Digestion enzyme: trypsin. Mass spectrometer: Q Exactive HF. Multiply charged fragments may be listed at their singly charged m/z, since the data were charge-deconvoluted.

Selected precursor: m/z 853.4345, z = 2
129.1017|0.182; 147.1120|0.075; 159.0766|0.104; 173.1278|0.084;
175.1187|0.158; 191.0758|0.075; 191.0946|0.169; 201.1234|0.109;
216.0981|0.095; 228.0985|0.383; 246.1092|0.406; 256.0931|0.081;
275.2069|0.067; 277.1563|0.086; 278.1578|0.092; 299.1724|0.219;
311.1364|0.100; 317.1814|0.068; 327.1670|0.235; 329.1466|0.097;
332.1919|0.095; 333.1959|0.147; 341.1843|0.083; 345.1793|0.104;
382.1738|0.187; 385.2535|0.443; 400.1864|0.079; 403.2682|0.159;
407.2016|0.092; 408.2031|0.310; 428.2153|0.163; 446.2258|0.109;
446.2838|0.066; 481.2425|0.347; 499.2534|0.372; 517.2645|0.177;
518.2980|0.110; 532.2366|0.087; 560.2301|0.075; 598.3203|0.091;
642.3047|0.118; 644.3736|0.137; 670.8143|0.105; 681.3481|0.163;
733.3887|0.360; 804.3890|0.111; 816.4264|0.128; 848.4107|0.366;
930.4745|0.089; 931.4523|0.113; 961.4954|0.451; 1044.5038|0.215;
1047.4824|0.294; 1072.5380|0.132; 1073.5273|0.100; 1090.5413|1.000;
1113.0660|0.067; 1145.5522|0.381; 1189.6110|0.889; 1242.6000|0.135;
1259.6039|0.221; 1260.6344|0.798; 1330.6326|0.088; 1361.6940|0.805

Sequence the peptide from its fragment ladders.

Precursor neutral mass is 1704.854 Da (m/z 853.4345, charge state 2+).

y-ion ladder, read starting at the C-terminus, from H2O plus a proton (19.018):
y1 147.1120: +128.0942 = K
y2 275.2069: +128.0949 = K
y3 403.2682: +128.0613 = Q
y4 518.2980: +115.0298 = D
y6 733.3887: +215.0907 = tentatively N + T, or Q + S, order unknown
y7 848.4107: +115.0220 = D
y8 961.4954: +113.0847 = L/I
y9 1090.5413: +129.0459 = E
y10 1189.6110: +99.0697 = V
y11 1260.6344: +71.0234 = A
y12 1361.6940: +101.0596 = T
From the final y ion to the full peptide (MH+): 344.17 = residues left unassigned

b series, N-terminal end first, starting from the mass of a proton (1.007):
b 246.1092: +245.1019 = tentatively M + N, order unknown
b 345.1793: +99.0701 = V
b 446.2258: +101.0465 = T
b 517.2645: +71.0387 = A

Together the steps give [gap 245.1019]VTAVELD[gap 215.0907]DQKK, with each open stretch written as its mass. L is written for L/I.

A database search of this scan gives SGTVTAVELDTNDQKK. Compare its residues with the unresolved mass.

245.1019 Da is SGT, whose residues add up to 245.101.
215.0907 Da is TN, whose residues add up to 215.091.
Peptide mass: 1704.853 Da (calculated).

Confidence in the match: near certain, 99%
Fragment ions:
y1-H2O 129.1017
y1 147.1120
int GT 159.0766
int TV-CO 173.1278
int TV 201.1234
int TN 216.0981
b3-H2O 228.0985
b3 246.1092
y2 275.2069
a4 317.1814
b4-H2O 327.1670
b4 345.1793
y3 403.2682
b5-H2O 428.2153
b5 446.2258
y8++ 481.2425
b6-H2O 499.2534
b6 517.2645
y4 518.2980
b7-H2O 598.3203
y12++ 681.3481
y6 733.3887
y7 848.4107
y8 961.4954
y9-H2O 1072.5380
y9-NH3 1073.5273
y9 1090.5413
y10 1189.6110
y11 1260.6344
y12 1361.6940